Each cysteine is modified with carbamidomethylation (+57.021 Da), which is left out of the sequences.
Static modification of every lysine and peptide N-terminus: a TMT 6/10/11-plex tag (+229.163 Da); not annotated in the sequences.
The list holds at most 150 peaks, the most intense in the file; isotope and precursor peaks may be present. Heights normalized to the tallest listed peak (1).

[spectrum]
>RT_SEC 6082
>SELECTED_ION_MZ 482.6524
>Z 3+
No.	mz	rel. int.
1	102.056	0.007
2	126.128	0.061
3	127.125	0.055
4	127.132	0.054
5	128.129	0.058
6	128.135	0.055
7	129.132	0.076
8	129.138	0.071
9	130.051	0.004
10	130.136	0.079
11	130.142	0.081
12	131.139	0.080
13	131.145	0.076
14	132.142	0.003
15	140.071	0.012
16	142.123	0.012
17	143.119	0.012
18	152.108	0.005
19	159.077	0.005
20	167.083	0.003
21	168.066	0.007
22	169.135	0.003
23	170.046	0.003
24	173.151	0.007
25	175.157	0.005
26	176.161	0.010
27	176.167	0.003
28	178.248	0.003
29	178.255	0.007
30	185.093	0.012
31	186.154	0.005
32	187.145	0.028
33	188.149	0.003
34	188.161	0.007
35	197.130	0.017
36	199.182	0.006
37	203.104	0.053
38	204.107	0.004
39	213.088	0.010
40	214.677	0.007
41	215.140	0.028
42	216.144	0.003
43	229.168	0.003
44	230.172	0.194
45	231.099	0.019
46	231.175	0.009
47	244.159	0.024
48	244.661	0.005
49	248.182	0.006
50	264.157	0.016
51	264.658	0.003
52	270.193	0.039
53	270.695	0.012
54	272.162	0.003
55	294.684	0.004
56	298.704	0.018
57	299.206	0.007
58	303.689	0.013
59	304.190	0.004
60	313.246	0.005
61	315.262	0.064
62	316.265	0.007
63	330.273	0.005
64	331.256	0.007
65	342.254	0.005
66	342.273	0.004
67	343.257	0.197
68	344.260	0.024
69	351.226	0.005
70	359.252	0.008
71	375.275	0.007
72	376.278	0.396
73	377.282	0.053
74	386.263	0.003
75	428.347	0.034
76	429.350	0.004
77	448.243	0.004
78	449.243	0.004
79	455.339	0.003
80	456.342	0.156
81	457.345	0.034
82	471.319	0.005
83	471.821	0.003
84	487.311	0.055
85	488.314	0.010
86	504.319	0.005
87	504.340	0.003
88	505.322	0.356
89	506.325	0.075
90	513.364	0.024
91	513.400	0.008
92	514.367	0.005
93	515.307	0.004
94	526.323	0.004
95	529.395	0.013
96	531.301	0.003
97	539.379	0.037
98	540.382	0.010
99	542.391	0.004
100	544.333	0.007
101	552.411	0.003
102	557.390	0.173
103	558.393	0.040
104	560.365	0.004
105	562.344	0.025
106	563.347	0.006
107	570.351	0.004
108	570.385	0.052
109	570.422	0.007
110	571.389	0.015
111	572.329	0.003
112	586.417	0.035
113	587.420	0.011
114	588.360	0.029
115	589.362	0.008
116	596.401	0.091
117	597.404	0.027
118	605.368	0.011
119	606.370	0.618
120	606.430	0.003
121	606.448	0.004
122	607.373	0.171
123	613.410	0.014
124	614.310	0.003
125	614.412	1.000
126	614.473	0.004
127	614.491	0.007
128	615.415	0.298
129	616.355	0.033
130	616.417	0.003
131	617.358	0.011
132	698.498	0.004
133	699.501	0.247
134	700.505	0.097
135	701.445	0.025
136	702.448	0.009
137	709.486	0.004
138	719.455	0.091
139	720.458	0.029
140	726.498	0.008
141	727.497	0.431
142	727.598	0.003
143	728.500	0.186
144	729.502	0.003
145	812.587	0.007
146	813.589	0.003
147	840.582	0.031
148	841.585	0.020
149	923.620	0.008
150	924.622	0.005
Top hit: LITGIITEK
P(correct): 99%
Modified residues: only the fixed ones
Chemical formula: C61[13C]8H122N12[15N]2O18
Calculated mass: 1444.9271 Da
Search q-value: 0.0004
Protein: Methylthioribose-1-phosphate isomerase (mtnA, B8FRM1)
Measured neutral mass: 1444.935 Da
Peak labels: 376.28: y1, 505.32: y2, 606.37: y3, 303.69: y3 2+, 719.46: y4, 343.26: b1, 456.34: b2, 557.39: b3, 614.41: b4, 727.50: b5, 840.58: b6, 359.25: y1-NH3, 487.31: y2-H2O, 244.16: y2-H2O 2+, 588.36: y3-H2O, 294.68: y3-H2O 2+, 701.45: y4-H2O, 351.23: y4-H2O 2+, 539.38: b3-H2O, 596.40: b4-H2O, 709.49: b5-H2O, 923.62: b7-H2O, 315.26: a1, 428.35: a2, 529.40: a3, 586.42: a4, 699.50: a5, 812.59: a6, 159.08: internal-TG, 187.15: internal-IT-CO, 197.13: internal-IT-H2O, 203.10: internal-TE-CO, 213.09: internal-TE-H2O, 215.14: internal-IT, 231.10: internal-TE, 272.16: internal-ITG, 102.06: immonium E, 230.17: intact tag, 126.13: reporter ion, 127.13: reporter ion, 127.13: reporter ion, 128.13: reporter ion, 128.14: reporter ion, 129.13: reporter ion, 129.14: reporter ion, 130.14: reporter ion, 130.14: reporter ion, 131.14: reporter ion, 131.15: reporter ion, 132.14: reporter ion M+1, 188.15: internal-IT-CO M+1, 204.11: internal-TE-CO M+1, 216.14: internal-IT M+1, 231.18: intact tag M+1, 244.66: y2-H2O 2+ M+1, 304.19: y3 2+ M+1, 316.27: a1 M+1, 344.26: b1 M+1, 377.28: y1 M+1, 429.35: a2 M+1, 457.35: b2 M+1, 488.31: y2-H2O M+1, 506.33: y2 M+1, 540.38: b3-H2O M+1, 558.39: b3 M+1, 587.42: a4 M+1, 589.36: y3-H2O M+1, 597.40: b4-H2O M+1, 607.37: y3 M+1, 615.42: b4 M+1, 616.42: b4 M+2, 700.51: a5 M+1, 702.45: y4-H2O M+1, 720.46: y4 M+1, 728.50: b5 M+1, 729.50: b5 M+2, 813.59: a6 M+1, 841.59: b6 M+1, 924.62: b7-H2O M+1

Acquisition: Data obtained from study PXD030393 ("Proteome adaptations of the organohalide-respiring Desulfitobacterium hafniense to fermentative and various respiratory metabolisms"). Sample organism: Desulfitobacterium hafniense DCB-2. Sample conditions: strain: DCB-2; material: cells; extract: OFF-Gel peptide fraction; fraction: 07. Protein cleavage by trypsin. Instrument and fragmentation method: Orbitrap Fusion Lumos, HCD.